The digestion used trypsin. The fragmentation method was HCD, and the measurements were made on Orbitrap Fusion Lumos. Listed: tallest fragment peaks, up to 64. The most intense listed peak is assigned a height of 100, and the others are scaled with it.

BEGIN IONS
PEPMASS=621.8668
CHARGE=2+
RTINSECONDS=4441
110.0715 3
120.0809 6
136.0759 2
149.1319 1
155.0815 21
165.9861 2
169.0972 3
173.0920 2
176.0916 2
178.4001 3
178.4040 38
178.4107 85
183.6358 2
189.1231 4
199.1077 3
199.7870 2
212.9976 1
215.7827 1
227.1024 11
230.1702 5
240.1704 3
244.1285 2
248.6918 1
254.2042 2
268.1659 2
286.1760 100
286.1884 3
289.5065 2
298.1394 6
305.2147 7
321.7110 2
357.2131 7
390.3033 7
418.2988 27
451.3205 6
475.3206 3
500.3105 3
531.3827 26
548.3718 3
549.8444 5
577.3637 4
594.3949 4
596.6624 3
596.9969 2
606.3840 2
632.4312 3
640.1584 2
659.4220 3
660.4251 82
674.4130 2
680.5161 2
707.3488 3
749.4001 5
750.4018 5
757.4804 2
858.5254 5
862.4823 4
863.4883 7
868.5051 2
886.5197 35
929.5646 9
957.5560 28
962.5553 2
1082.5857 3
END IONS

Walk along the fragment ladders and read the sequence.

The precursor, m/z 621.8668 with charge state 2+, has neutral mass 1241.719 Da.

y series from the C-terminal end, starting value H2O + H+ (19.018):
y2 189.1231: +170.1053 = tentatively A + V, or G + L/I, order unknown
y3 286.1760: +97.0529 = P
y4 357.2131: +71.0371 = A
MH+ exceeds the last y ion by 885.51, corresponding to residues left unassigned

b ions read from the N-terminal end; the starting point is a proton (1.007):
b1 418.2988: +417.2915 = L/I with the terminal +304.21
b2 531.3827: +113.0839 = L/I
b3 660.4251: +129.0424 = E
b4 757.4804: +97.0553 = P
b5 886.5197: +129.0393 = E
b6 957.5560: +71.0363 = A
From the last b ion to the whole peptide (MH+ - H2O): 267.16 = residues left unassigned

These steps get as far as [TMTpro]-LLEPEAP[gap 170.1053], leaving the gaps open. I and L are not distinguished.

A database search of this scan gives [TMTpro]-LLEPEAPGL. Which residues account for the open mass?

- GL: calculated 170.106, observed 170.1053
The whole peptide comes to 1241.719 Da, against 1241.719 measured.

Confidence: secure, 99%
Fragment matches: 155.0815 PG internal, 169.0972 AP internal, 189.1231 y2, 199.1077 EP-CO internal, 227.1024 EP internal, 268.1659 y3-H2O, 286.1760 y3, 298.1394 PEA internal, 305.2147 intact tag, 357.2131 y4, 390.3033 a1, 418.2988 b1, 531.3827 b2, 632.4312 a3, 660.4251 b3, 757.4804 b4, 858.5254 a5, 868.5051 b5-H2O, 886.5197 b5, 929.5646 a6, 957.5560 b6